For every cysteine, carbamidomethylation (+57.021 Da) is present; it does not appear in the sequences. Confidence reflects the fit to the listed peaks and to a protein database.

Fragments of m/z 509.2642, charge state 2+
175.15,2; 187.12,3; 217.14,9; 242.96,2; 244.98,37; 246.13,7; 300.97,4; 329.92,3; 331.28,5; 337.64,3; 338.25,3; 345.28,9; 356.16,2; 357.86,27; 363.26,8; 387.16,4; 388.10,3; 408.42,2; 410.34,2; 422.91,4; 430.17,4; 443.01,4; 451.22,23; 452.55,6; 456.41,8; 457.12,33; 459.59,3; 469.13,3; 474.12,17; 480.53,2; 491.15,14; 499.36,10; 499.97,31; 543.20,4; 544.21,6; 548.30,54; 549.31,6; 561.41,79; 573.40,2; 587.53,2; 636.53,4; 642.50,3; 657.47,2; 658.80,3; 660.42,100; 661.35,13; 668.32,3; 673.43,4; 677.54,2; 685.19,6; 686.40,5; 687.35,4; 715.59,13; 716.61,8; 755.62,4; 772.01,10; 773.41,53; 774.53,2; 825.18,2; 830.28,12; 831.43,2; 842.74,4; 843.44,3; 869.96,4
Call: DEIVSEVAR
Posterior probability: 99%
Mods: none
Share of listed intensity explained: 59%
Bond coverage: 6 of 8
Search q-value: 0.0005
Organism: Oryza sativa
Neutral mass: 1016.514 Da
Order not fixed by the main ion series: D1-E2, V7-A8
Identified fragments:
175.15,2 <y1>; 187.12,3 <n/a>; 217.14,9 <a2>; 242.96,2 <n/a>; 244.98,37 <b2>; 246.13,7 <n/a>; 300.97,4 <n/a>; 329.92,3 <n/a>; 331.28,5 <n/a>; 337.64,3 <n/a>; 338.25,3 <n/a>; 345.28,9 <y3>; 356.16,2 <n/a>; 357.86,27 <b3>; 363.26,8 <n/a>; 387.16,4 <n/a>; 388.10,3 <n/a>; 408.42,2 <n/a>; 410.34,2 <n/a>; 422.91,4 <n/a>; 430.17,4 <n/a>; 443.01,4 <n/a>; 451.22,23 <n/a>; 452.55,6 <n/a>; 456.41,8 <n/a>; 457.12,33 <b4>; 459.59,3 <n/a>; 469.13,3 <n/a>; 474.12,17 <y4>; 480.53,2 <n/a>; 491.15,14 <n/a>; 499.36,10 <n/a>; 499.97,31 <prec-H2O^2>; 543.20,4 <y5-H2O>; 544.21,6 <n/a>; 548.30,54 <n/a>; 549.31,6 <n/a>; 561.41,79 <y5>; 573.40,2 <n/a>; 587.53,2 <n/a>; 636.53,4 <n/a>; 642.50,3 <n/a>; 657.47,2 <n/a>; 658.80,3 <n/a>; 660.42,100 <y6>; 661.35,13 <y6 M+1>; 668.32,3 <n/a>; 673.43,4 <b6>; 677.54,2 <n/a>; 685.19,6 <n/a>; 686.40,5 <n/a>; 687.35,4 <n/a>; 715.59,13 <n/a>; 716.61,8 <n/a>; 755.62,4 <n/a>; 772.01,10 <n/a>; 773.41,53 <y7>; 774.53,2 <y7 M+1>; 825.18,2 <n/a>; 830.28,12 <n/a>; 831.43,2 <n/a>; 842.74,4 <n/a>; 843.44,3 <b8>; 869.96,4 <n/a>

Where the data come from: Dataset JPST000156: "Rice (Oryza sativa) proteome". Origin (species): Oryza sativa. Tryptic digests of cultured rice cell proteins, optionally fractionated by SCX or IEF; nanoLC-MS/MS on an LTQ Orbitrap hybrid ion trap-orbitrap. Sample conditions: material: undifferentiated cultured cells; extract: tryptic digest; fraction: SCX fraction 1. Protein digestion was performed with trypsin. Instrument used: LTQ Orbitrap. Expect fragment mass errors of up to 0.5 m/z.